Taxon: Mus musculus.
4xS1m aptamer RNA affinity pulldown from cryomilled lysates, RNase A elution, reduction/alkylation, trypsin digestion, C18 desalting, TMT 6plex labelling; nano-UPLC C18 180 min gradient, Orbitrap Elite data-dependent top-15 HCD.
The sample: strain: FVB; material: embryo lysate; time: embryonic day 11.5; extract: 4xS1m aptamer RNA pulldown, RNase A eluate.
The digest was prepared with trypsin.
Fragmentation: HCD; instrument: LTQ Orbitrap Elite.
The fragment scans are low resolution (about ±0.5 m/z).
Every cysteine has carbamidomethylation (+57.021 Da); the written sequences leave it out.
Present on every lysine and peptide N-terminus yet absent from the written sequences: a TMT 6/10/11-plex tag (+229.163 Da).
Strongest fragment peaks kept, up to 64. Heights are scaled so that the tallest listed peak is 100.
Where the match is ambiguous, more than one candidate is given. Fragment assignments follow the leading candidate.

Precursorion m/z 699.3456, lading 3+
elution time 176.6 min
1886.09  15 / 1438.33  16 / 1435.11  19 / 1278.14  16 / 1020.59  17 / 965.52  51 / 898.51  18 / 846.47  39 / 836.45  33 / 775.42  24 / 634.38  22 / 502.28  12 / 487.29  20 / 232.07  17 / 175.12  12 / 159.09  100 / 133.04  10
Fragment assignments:
* 175.12 = y1
* 502.28 = y4
* 775.42 = y6
* 846.47 = y7
* 487.29 = b2
* 634.38 = b3
* 836.45 = b5
* 965.52 = b6
* 159.09 = immonium W
Candidate peptides:
1. WAFSDEWVACLVNNR	99%
Mods: only the fixed ones
Elemental formula: C92[13C]4H139N24[15N]O26S
Calculated mass: 2095.0148 Da
Protein's organism: Mus musculus
Residues whose order the peaks leave open: W1-A2, S4-D5, W7-V8, C10-L11, V12-N14